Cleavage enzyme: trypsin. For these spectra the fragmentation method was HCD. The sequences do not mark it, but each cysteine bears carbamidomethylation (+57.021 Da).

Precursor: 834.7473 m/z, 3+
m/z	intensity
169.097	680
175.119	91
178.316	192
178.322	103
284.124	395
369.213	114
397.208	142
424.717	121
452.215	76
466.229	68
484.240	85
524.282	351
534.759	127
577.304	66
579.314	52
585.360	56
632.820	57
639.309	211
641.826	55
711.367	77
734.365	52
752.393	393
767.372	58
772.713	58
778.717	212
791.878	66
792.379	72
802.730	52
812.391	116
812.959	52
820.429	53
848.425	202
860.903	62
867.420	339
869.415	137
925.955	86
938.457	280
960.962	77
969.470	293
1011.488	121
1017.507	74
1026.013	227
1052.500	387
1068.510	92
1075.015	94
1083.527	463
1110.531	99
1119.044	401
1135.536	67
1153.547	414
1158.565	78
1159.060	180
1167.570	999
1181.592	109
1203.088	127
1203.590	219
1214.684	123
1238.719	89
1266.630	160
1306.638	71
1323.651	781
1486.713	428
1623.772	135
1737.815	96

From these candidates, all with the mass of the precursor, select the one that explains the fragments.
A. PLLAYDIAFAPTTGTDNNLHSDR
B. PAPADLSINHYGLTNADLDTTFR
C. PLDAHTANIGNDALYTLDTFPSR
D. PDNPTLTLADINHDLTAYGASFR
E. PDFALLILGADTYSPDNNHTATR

The answer is B, PAPADLSINHYGLTNADLDTTFR.

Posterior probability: 0.99
Annotated peaks: b2 = 169.097 | y1 = 175.119 | internal PAD = 284.124 | internal PADL = 397.208 | b5 = 452.215 | internal PADLS = 484.240 | y4 = 524.282 | y5 = 639.309 | y6 = 752.393 | y21³⁺ = 778.717 | y14²⁺ = 812.391 | y15-NH3²⁺ = 860.903 | y7 = 867.420 | y15²⁺ = 869.415 | y16²⁺ = 925.955 | y8 = 938.457 | y17-NH3²⁺ = 960.962 | y17²⁺ = 969.470 | y18-NH3²⁺ = 1017.507 | y18²⁺ = 1026.013 | y9 = 1052.500 | y19-NH3²⁺ = 1075.015 | y19²⁺ = 1083.527 | y20-NH3²⁺ = 1110.531 | y20²⁺ = 1119.044 | y10-H2O = 1135.536 | y10 = 1153.547 | y21-H2O²⁺ = 1158.565 | y21-NH3²⁺ = 1159.060 | y21²⁺ = 1167.570 | y22²⁺ = 1203.088 | y22²⁺ M+1 = 1203.590 | y11 = 1266.630 | y12-NH3 = 1306.638 | y12 = 1323.651 | y13 = 1486.713 | y14 = 1623.772 | y15 = 1737.815